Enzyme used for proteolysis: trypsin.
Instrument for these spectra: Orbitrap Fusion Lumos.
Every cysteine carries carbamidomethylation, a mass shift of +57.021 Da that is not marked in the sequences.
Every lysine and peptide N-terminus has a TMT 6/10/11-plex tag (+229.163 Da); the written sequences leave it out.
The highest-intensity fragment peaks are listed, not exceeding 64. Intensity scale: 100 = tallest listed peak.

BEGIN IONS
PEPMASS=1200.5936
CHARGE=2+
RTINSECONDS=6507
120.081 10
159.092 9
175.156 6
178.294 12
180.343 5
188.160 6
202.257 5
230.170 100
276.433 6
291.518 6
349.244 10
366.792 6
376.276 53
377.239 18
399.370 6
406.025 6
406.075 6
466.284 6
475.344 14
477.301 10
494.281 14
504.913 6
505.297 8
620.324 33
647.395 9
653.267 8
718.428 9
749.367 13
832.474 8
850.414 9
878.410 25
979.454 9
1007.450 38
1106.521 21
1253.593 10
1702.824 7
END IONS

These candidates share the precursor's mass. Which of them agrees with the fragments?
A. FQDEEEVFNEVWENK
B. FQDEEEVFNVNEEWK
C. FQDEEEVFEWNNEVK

C
Number of matched b and y ions: 9 for A, 9 for B and 12 for C.

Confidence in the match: 99%
Annotation: Imm-F at 120.08, Imm-W at 159.09, intact tag at 230.17, a1 at 349.24, y1 at 376.28, b1 at 377.24, y2 at 475.34, a2 at 477.30, b2 at 505.30, b3 at 620.32, y4 at 718.43, b4 at 749.37, y5 at 832.47, a5 at 850.41, b5 at 878.41, a6 at 979.45, b6 at 1007.45, b7 at 1106.52, b8 at 1253.59